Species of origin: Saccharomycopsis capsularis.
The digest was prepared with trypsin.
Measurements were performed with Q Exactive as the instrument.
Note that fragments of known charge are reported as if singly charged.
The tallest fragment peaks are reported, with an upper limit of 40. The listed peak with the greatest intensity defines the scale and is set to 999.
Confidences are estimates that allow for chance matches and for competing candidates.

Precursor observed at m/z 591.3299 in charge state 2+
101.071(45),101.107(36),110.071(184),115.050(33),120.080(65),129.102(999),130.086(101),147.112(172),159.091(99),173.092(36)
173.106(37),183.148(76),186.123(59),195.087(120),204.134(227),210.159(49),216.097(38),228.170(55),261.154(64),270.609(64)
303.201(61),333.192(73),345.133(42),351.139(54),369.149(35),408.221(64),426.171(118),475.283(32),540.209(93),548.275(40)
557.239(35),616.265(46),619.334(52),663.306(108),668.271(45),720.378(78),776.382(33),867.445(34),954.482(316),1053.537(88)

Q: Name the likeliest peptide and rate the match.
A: KVSFTGSTAVGK [99%]

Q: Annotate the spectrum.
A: y(1)-18 = 129.102; y(10) = 954.482; y(2) = 204.134; y(1) = 147.112; y(1)-17 = 130.086; y(11) = 1053.537; y(8) = 720.378; imm. F = 120.080; y(3) = 303.201; y(2)-18 = 186.123; b(2) = 228.170; y(7) = 619.334; b(2)-18 = 210.159; a(1) = 101.107; y(9) = 867.445; y(5) = 475.283

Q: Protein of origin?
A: Succinate-semialdehyde dehydrogenase (DASC09_010350, A0AAV5QH55, Saccharomycopsis crataegensis), residues 265 to 276.

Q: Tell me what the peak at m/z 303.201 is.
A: m/z 303.201 is y(3): the last 3 residues (VGK), charge 1+.

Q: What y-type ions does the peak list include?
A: y1, y2, y3, y5, y7, y8, y9, y10 and y11.

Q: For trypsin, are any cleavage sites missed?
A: Missed cleavages: 1; C-terminal to K1.